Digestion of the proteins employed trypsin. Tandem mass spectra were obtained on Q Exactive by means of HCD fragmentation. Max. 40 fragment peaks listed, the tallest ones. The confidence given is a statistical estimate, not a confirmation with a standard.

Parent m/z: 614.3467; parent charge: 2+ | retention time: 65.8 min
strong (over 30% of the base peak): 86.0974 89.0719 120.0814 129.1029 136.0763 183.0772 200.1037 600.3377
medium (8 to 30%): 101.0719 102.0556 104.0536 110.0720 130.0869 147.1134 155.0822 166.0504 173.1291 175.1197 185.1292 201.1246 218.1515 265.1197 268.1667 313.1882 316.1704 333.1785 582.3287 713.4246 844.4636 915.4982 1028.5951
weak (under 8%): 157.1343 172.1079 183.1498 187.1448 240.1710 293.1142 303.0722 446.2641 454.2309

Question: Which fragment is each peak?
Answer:
- 86.10: immonium L/I
- 101.07: immonium Q
- 102.06: immonium E
- 104.05: immonium M
- 129.10: y1-H2O
- 130.09: y1-NH3
- 147.11: y1
- 155.08: internal-PG
- 157.13: internal-LA-CO
- 172.11: a2
- 183.08: b2-NH3
- 185.13: internal-LA
- 200.10: b2
- 268.17: internal-LPG
- 313.19: b3
- 316.17: internal-LAM
- 333.18: y3
- 446.26: y4
- 454.23: internal-PGIGE
- 582.33: y6-H2O
- 600.34: y6
- 713.42: y7
- 844.46: y8
- 915.50: y9
- 1028.60: y10

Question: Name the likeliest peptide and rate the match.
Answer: AQLAMLPGIGEK
Confidence in the match: 99%